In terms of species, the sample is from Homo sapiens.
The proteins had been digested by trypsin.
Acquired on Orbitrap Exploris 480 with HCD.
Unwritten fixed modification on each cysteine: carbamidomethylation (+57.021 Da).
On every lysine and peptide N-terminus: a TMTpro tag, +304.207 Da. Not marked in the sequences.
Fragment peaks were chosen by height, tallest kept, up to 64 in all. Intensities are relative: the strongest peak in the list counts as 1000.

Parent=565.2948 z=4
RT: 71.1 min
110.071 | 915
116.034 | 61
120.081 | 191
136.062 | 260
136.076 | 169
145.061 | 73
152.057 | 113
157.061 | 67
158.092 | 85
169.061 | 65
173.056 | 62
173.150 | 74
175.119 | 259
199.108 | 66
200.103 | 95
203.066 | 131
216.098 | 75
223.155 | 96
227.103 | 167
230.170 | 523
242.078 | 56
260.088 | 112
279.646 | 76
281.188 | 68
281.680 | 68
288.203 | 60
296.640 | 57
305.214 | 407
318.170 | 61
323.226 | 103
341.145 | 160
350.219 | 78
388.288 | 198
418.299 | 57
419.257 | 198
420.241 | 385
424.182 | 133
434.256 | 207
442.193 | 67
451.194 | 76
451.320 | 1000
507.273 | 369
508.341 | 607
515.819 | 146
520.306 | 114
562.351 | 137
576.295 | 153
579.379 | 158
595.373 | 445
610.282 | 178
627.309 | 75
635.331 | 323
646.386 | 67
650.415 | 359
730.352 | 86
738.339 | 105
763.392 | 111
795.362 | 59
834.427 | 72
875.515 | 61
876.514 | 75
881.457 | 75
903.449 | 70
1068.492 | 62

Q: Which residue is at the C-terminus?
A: Lysine (K).

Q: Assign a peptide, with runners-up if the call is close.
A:
* NTDQASM[Oxidation]PENTVAQK [99%]

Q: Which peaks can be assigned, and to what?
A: {"y2-NH3²⁺": 281.680, "whole tag": 305.214, "internal-PEN": 341.145, "b1": 419.257, "internal-PENT": 442.193, "y1": 451.320, "b2": 520.306, "y2-NH3": 562.351, "y2": 579.379, "b3": 635.331, "y3": 650.415, "b4": 763.392, "b5": 834.427, "b6-H2O": 903.449, "b7": 1068.492}

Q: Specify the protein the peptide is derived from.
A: Myosin-10 (MYH10, P35580), residues 366 to 380.

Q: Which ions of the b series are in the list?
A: b1, b2, b3, b4, b5 and b7.

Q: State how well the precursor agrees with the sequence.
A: The deviation from the calculated m/z of 565.2949 is -0.2 ppm.